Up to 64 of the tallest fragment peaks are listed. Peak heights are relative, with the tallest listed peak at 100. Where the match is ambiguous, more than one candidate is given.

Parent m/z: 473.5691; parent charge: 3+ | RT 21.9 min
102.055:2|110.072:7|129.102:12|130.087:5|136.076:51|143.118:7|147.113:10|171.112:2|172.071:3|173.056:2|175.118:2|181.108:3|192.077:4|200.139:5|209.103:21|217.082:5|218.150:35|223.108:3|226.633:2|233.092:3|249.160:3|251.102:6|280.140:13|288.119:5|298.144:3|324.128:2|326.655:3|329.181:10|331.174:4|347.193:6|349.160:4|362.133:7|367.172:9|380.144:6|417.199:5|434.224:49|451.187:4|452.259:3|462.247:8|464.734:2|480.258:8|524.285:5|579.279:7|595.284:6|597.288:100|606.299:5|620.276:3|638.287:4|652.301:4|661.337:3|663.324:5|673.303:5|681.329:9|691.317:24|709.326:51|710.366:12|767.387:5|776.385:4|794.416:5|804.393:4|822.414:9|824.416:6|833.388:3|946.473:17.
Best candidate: AHASLDGGLYSEAK [confident, 99%]
Modifications: none
Theoretical neutral mass: 1417.6838 Da
Bond coverage: 12 of 13
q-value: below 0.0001
Protein's organism: Sordaria macrospora
Assignments: y1 at 147.113, y2 at 218.150, y3 at 347.193, y4 at 434.224, y5 at 597.288, y6 at 710.366, y7 at 767.387, y8 at 824.416, b2 at 209.103, b3 at 280.140, b4 at 367.172, b5 at 480.258, b6 at 595.284, b6²⁺ at 298.144, b7 at 652.301, b7²⁺ at 326.655, b8 at 709.326, b9 at 822.414, y1-H2O at 129.102, y1-NH3 at 130.087, y2-H2O at 200.139, y3-H2O at 329.181, y4-NH3 at 417.199, y5-H2O at 579.279, b4-H2O at 349.160, b5-H2O at 462.247, b8-H2O at 691.317, b9-H2O at 804.393, a2 at 181.108, a5 at 452.259, a8 at 681.329, a9 at 794.416, int. GL-CO at 143.118, int. GL at 171.112, int. DG at 173.056, int. SE at 217.082, int. YS-CO at 223.108, int. YS-H2O at 233.092, int. YS at 251.102, int. SEA at 288.119, int. YSE-H2O at 362.133, int. YSE at 380.144, imm(E) at 102.055, imm(H) at 110.072, imm(Y) at 136.076

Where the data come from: This sample is of Sordaria macrospora origin. Recorded for this sample: strain: R19027 (wild type); genotype: wild type; genome: PRJNA391581; material: mycelium; time: 7 days; medium: BMM liquid medium; method: trypsin digestion, pH 8. The sample was digested using trypsin.